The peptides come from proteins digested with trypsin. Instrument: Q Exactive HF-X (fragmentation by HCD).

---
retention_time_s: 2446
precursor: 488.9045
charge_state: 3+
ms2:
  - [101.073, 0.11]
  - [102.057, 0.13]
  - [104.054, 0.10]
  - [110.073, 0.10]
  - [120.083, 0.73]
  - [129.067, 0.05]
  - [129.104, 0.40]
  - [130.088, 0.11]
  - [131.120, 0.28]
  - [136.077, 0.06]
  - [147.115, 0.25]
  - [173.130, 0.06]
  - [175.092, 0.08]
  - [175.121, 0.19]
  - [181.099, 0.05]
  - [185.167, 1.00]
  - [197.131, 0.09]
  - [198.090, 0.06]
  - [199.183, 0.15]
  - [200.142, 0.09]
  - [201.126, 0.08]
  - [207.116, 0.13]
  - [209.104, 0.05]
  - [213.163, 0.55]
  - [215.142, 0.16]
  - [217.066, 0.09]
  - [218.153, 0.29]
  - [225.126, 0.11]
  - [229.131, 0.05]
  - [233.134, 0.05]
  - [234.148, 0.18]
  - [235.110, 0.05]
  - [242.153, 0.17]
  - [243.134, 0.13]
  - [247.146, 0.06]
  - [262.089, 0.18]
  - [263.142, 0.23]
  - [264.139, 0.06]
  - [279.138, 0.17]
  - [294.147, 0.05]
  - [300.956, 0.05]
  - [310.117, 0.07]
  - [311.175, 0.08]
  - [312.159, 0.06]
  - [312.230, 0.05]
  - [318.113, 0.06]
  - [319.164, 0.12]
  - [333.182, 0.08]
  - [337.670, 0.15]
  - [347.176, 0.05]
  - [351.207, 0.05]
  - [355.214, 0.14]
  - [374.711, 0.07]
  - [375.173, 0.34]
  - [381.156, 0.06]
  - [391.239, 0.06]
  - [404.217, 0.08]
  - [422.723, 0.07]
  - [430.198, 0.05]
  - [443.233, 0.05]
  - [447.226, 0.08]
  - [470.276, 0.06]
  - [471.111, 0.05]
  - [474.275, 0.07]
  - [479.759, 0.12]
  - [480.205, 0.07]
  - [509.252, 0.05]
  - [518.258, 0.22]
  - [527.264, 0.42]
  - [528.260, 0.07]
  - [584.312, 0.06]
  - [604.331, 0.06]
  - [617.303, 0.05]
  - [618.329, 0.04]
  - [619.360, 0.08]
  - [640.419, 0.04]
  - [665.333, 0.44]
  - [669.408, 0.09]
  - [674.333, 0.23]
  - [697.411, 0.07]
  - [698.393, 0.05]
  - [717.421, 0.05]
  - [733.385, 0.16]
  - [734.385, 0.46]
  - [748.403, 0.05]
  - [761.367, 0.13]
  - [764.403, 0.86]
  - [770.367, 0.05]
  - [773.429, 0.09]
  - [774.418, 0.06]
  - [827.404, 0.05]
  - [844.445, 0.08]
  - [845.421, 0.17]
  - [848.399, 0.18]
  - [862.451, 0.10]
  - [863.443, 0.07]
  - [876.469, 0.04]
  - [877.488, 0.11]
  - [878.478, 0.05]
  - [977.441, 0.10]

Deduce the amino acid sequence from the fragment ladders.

Neutral precursor mass: 1463.692 Da, from m/z 488.9045 at charge 3+.

y series (read from the C-terminus; start 19.018, water plus a proton):
y1 147.115: +128.097 = K
y2 218.153: +71.038 = A
y3 355.214: +137.061 = H
y5 527.264: +172.050 = possibly D + G (order not shown)
y6 674.333: +147.069 = F
y7 761.367: +87.034 = S
y8 848.399: +87.032 = S
y9 977.441: +129.042 = E
MH+ - last y ion: 487.26 = residues not identified by this step

b fragments, read from the N-terminus, starting with one proton (1.007):
b2 262.089: +261.082 = possibly M(+15.99) + N (order not shown)
b3 375.173: +113.084 = L/I
b5 617.303: +242.130 = possibly E + L/I, or K + N (order not shown)

b 375.173 plus y 977.441 differs from the neutral mass plus two protons by 113.09 = L/I

Reading, N- to C-terminus: (261.082 Da)LLESSF(172.050 Da)HAK (unresolved stretches are given as masses). L stands for leucine or isoleucine, which have the same mass.

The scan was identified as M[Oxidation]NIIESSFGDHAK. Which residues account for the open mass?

261.082 Da is M[Oxidation]N, whose residues add up to 261.078.
172.050 Da is GD, whose residues add up to 172.048.
The peptide's calculated mass is 1463.671 Da.

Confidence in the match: near certain
Peak labels:
y1	147.12
y2	218.15
y3	355.21
y5	527.26
y5(2+)	264.14
y6	674.33
y6(2+)	337.67
y7	761.37
y8	848.40
y9	977.44
b2	262.09
b3	375.17
b5	617.30
y1-H2O	129.10
y1-NH3	130.09
y2-H2O	200.14
y2-NH3	201.13
y5-H2O	509.25
b2-CH4SO	198.09
b3-CH4SO	311.18
a3	347.18
int. GDH	310.12
int. GDHA	381.16
immonium E	102.06
immonium M	104.05
immonium H	110.07
immonium F	120.08
Another precursor seems to contribute: VIVFAQGDK (2+, m/z 488.78): b2 213.16, b3 312.23, y3 319.16, y4 447.23, y6 665.33, y7 764.40, y8 877.49